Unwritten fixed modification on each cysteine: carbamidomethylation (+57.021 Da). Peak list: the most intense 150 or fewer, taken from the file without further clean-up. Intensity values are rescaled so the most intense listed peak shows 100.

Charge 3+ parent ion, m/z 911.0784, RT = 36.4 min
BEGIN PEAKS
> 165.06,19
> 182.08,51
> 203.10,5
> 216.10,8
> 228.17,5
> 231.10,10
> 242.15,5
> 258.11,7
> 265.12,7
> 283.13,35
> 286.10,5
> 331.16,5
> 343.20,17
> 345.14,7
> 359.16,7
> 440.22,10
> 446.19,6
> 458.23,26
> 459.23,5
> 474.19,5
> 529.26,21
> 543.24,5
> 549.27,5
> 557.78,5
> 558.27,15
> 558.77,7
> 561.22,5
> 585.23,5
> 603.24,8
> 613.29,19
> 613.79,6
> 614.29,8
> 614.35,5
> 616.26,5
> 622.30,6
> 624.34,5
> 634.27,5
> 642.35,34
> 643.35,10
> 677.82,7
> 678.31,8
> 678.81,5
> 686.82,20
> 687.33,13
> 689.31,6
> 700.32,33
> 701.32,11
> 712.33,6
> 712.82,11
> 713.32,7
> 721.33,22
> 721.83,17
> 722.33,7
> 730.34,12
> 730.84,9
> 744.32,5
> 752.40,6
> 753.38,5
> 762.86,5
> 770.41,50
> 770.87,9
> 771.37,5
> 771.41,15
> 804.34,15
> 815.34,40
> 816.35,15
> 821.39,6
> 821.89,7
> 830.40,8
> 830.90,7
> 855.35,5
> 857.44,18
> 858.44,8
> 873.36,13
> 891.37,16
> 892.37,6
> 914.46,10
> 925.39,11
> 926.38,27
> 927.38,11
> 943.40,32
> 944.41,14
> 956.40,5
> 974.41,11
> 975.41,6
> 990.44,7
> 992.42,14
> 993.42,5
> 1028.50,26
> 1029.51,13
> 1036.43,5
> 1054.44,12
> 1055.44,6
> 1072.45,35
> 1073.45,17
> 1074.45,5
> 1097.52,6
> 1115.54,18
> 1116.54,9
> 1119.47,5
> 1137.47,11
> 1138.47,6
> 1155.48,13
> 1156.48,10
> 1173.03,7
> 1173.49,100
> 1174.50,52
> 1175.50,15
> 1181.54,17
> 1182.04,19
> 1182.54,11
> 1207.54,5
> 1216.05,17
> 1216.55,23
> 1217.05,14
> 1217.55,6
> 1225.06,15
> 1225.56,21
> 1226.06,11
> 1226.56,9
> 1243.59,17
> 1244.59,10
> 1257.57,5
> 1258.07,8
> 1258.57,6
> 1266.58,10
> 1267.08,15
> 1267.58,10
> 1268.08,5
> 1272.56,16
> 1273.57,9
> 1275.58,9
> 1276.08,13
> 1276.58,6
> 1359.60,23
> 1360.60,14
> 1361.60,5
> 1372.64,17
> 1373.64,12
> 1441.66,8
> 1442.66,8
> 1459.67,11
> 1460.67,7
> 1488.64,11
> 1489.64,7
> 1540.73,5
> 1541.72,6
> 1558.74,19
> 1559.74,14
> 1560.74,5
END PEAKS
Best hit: KVDN[Deamidated]ALQSGNSQESVTEQDSKDSTY
Certainty: confident, 99%
Chemical formula: C110H175N31O50 | Calculated monoisotopic mass: 2730.2104 Da | Mass error: +1.1 ppm | Cleavages seen: 22 of 24 | Measured neutral mass: 2730.213 Da
Peak identities: 182.08 is y1, 283.13 is y2, 613.29 is y5, 700.32 is y6, 815.34 is y7, 943.40 is y8, 1072.45 is y9, 1173.49 is y10, 1272.56 is y11, 1359.60 is y12, 1488.64 is y13, 228.17 is b2, 343.20 is b3, 458.23 is b4, 529.26 is b5, 642.35 is b6, 770.41 is b7, 857.44 is b8, 914.46 is b9, 1028.50 is b10, 1115.54 is b11, 558.27 is b11^2, 1243.59 is b12, 622.30 is b12^2, 1372.64 is b13, 686.82 is b13^2, 1459.67 is b14, 730.34 is b14^2, 1558.74 is b15, 830.40 is b16^2, 1181.54 is b22^2, 1225.06 is b23^2, 1275.58 is b24^2, 265.12 is y2-18, 925.39 is y8-18, 926.38 is y8-17, 1054.44 is y9-18, 1155.48 is y10-18, 440.22 is b4-18, 624.34 is b6-18, 752.40 is b7-18, 753.38 is b7-17, 1097.52 is b11-18, 549.27 is b11-18^2, 677.82 is b13-18^2, 678.31 is b13-17^2, 1441.66 is b14-18, 721.33 is b14-18^2, 1540.73 is b15-18, 1541.72 is b15-17, 770.87 is b15-18^2, 821.39 is b16-18^2, 821.89 is b16-17^2, 1173.03 is b22-17^2, 1216.05 is b23-18^2, 1266.58 is b24-18^2, 614.35 is a6, 203.10 is internal TE-28, 216.10 is internal QS, 231.10 is internal TE, 242.15 is internal LQ, 258.11 is internal QE, 331.16 is internal DSK, 345.14 is internal SQE, 359.16 is internal TEQ, 446.19 is internal DSKD, 459.23 is b4 13C, 558.77 is b11^2 13C, 614.29 is y5 13C, 643.35 is b6 13C, 678.81 is b13-17^2 13C, 687.33 is b13^2 13C, 701.32 is y6 13C, 721.83 is b14-18^2 13C, 722.33 is b14-18^2 13C2, 730.84 is b14^2 13C, 771.37 is b15-18^2 13C, 771.41 is b7 13C, 816.35 is y7 13C, 830.90 is b16^2 13C, 858.44 is b8 13C, 927.38 is y8-17 13C, 944.41 is y8 13C, 1029.51 is b10 13C, 1055.44 is y9-18 13C, 1073.45 is y9 13C, 1074.45 is y9 13C2, 1116.54 is b11 13C, 1156.48 is y10-18 13C, 1174.50 is y10 13C, 1175.50 is y10 13C2, 1182.04 is b22^2 13C, 1182.54 is b22^2 13C2, 1216.55 is b23-18^2 13C, 1217.05 is b23-18^2 13C2, 1217.55 is b23-18^2 13C3, 1225.56 is b23^2 13C, 1226.06 is b23^2 13C2, 1226.56 is b23^2 13C3, 1244.59 is b12 13C, 1267.08 is b24-18^2 13C, 1267.58 is b24-18^2 13C2, 1268.08 is b24-18^2 13C3, 1273.57 is y11 13C, 1276.08 is b24^2 13C, 1276.58 is b24^2 13C2, 1360.60 is y12 13C, 1361.60 is y12 13C2, 1373.64 is b13 13C, 1442.66 is b14-18 13C, 1460.67 is b14 13C, 1489.64 is y13 13C, 1559.74 is b15 13C, 1560.74 is b15 13C2

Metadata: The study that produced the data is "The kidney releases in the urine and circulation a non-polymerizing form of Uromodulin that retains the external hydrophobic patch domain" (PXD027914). The sample is from Homo sapiens. The sample: method: Orbitrap Fusion Lumos, chymotrypsin digest, EThcD. Proteins were digested with chymotrypsin. Fragmented using HCD.